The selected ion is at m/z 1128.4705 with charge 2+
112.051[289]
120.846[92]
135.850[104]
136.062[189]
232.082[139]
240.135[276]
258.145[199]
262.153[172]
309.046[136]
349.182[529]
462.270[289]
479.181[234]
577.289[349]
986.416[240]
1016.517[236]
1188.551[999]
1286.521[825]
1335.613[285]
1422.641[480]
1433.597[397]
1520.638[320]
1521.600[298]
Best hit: ASVYDEASFGDQS[Phospho]LEDLSSR (99%)
PTMs: phosphorylation on S13 | Elemental formula: C91H139N24O41P | Theoretical neutral mass: 2254.9267 Da | Explained intensity: 82% | Bond coverage: 9 of 19 | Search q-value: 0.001 | From protein: Uncharacterized protein (A0A913X2B3) | Order taken from the database: A1-V3, Y4-A7, G10-Q12, S13-E15, S19-R20
Explained peaks: 240.135 = b3-18, 258.145 = b3, 262.153 = y2, 349.182 = y3, 462.270 = y4, 479.181 = internal-YDEA, 577.289 = y5, 986.416 = y8, 1016.517 = y9-98, 1188.551 = y11-98, 1286.521 = y11, 1335.613 = y12-98, 1422.641 = y13-98, 1433.597 = y12, 1520.638 = y13

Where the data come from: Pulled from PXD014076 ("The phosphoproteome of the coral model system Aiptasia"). Organism: Exaiptasia diaphana. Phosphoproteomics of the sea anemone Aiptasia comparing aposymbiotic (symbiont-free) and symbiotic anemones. Experimental condition: material: whole anemones; extract: TiO2 phosphopeptide enrichment after high pH fractionation. The sample was digested using trypsin. Processing: isotope clusters collapsed and converted to charge 1; other peaks left as measured.